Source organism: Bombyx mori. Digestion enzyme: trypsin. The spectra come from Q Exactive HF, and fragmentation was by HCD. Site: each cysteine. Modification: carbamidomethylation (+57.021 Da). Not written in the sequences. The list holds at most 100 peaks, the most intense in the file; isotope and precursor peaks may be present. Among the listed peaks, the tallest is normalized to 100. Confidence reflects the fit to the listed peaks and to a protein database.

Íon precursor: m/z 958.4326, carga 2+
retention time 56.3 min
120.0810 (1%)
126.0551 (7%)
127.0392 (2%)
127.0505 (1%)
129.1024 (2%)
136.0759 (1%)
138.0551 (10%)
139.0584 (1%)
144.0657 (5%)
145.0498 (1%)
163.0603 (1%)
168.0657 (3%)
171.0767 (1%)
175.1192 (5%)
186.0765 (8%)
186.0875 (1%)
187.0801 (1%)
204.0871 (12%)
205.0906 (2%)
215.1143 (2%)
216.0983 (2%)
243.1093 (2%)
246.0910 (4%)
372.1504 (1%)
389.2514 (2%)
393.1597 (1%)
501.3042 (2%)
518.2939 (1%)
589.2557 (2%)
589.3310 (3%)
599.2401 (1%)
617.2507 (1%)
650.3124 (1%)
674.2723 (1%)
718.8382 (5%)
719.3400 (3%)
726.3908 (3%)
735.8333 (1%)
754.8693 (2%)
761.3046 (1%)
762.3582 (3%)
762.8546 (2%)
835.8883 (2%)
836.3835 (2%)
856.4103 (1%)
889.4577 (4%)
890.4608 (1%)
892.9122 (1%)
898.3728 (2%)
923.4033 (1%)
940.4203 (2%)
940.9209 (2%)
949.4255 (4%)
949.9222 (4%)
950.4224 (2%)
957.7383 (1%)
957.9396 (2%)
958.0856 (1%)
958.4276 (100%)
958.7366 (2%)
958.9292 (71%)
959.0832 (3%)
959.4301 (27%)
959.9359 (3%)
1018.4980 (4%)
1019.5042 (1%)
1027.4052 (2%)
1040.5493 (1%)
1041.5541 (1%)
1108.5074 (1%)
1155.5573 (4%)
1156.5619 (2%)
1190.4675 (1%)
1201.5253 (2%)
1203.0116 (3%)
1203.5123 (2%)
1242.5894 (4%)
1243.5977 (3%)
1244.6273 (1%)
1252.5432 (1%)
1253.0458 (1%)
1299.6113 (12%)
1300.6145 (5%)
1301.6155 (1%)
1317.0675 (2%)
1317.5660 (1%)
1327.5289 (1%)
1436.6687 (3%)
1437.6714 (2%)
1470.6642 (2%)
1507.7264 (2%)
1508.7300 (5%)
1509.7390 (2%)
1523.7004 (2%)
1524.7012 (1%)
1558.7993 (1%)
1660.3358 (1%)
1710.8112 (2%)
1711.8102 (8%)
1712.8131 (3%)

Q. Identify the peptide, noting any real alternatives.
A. MNFSHGSHEYHAETIR (confidence 99%)

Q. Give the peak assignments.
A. precursor^2+ 958.4276; precursor^2+ 13C 958.9292; precursor^2+ 13C2 959.4301; y11 1299.6113; y11 13C 1300.6145; y12^2+ 718.8382; y1 175.1192; y10 1242.5894; precursor-H2O^2+ 13C 949.9222; y9 1155.5573; y7 889.4577; b2 246.0910; precursor-H2O^2+ 949.4255; y8 1018.4980; y6 726.3908; precursor^2+ 13C3 959.9359; y12 1436.6687; y13^2+ 762.3582; y12^2+ 13C 719.3400; y10 13C 1243.5977; y5 589.3310; y14^2+ 835.8883; y3 389.2514; precursor-H2O^2+ 13C2 950.4224; y9 13C 1156.5619; b9 1027.4052; a5 589.2557; y13^2+ 13C 762.8546; y13 1523.7004; y12 13C 1437.6714; y14^2+ 13C 836.3835; y7 13C 890.4608; b10 1190.4675; b6 674.2723; y11^2+ 650.3124; b7 761.3046; b3 393.1597; y15^2+ 892.9122; y8 13C 1019.5042; b5-H2O 599.2401; b5 617.2507; y4 518.2939; y11 13C2 1301.6155; y13 13C 1524.7012; imm Y 136.0759; imm F 120.0810; b11 1327.5289

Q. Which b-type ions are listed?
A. b2, b3, b5, b6, b7, b9, b10 and b11.

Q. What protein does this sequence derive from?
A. Pyruvate kinase (A0A8R1WK82), residues 139 to 154; number of other genes with the same peptide: 3.

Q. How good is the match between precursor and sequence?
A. Since the calculated m/z is 958.4288, the error works out to +3.9 ppm.